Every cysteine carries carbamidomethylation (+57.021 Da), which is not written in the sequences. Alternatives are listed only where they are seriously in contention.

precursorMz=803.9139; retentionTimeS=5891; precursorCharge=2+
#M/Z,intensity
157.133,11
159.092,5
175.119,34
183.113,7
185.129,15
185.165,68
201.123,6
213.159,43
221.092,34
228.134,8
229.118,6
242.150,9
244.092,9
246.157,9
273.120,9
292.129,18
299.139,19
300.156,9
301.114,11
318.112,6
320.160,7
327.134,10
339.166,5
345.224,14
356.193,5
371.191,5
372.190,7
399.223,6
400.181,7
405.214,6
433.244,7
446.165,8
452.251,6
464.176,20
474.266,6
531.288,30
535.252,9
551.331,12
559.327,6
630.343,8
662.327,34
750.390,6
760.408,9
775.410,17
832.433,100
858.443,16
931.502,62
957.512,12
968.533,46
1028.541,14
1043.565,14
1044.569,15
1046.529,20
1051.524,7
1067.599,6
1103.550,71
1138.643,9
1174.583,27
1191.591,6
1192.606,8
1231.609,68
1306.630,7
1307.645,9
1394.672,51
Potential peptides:
- LVYGAGDVGLMGEVAR - 0.99
Calculated mass: 1605.8185 Da | Share of listed intensity explained: 56% | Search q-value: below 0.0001
Annotated peaks: {"y1+": 175.119, "y2+": 246.157, "y3+": 345.224, "y4+": 474.266, "y5+": 531.288, "y6+": 662.327, "y9+": 931.502, "y10+": 1046.529, "y11+": 1103.550, "y12+": 1174.583, "y13+": 1231.609, "y14+": 1394.672, "b2+": 213.159, "b4+": 433.244, "a2+": 185.165, "internal-EV-CO": 201.123, "internal-YG": 221.092, "internal-EV": 229.118, "internal-AGD": 244.092, "internal-YGA": 292.129, "internal-EVA": 300.156, "internal-GAGD": 301.114, "internal-MGE": 318.112, "internal-VYG": 320.160}
Likely co-fragmented peptide: QVGAIAVPGALPMQVR/2 at m/z 803.96, with b2+ 228.134, b4+ 356.193, y5+ 630.343, y9+ 968.533, y10+ 1067.599, y11+ 1138.643

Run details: Organisms in this study: Alteromonas macleodii and Ruegeria pomeroyi DSS-3. Experimental condition: strain: DSS-3; material: cells; medium: acetate. Proteins were cut into peptides with trypsin. Spectra from Orbitrap Fusion.